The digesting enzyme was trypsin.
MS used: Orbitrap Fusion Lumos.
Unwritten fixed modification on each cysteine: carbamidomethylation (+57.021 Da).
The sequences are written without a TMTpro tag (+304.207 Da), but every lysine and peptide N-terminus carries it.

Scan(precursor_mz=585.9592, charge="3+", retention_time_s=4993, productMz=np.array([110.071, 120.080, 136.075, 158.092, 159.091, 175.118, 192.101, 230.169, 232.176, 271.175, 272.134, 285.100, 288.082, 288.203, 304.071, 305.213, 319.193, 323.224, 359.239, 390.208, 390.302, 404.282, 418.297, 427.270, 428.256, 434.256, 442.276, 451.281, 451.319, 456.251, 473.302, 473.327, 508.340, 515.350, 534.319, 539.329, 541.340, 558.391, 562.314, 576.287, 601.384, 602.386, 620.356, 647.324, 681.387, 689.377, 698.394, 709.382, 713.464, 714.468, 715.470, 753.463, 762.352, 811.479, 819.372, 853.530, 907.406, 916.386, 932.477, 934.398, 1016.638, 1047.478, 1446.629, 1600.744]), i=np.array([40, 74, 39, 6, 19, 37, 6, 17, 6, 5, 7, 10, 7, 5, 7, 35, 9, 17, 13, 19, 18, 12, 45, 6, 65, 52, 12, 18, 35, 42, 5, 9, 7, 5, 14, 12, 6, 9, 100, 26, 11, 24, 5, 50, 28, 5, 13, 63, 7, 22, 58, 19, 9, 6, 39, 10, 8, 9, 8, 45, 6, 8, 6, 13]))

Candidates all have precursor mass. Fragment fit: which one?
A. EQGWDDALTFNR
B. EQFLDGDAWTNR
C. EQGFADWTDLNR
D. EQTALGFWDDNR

B, sequence EQFLDGDAWTNR. A count of matched b and y ions gives 3 for A, 11 for B, 3 for C and 3 for D.

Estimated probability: 0.99
Fragment annotation:
  562.31 b2
  120.08 imm F
  709.38 b3
  434.26 b1
  647.32 y5
  934.40 y8
  819.37 y7
  175.12 y1
  305.21 cleaved tag
  681.39 a3
  576.29 y4
  390.21 y3
  159.09 imm W
  534.32 a2
  916.39 y8-H2O
  762.35 y6
  1047.48 y9
  288.08 internal DGD
  272.13 y2-NH3
  158.09 y1-NH3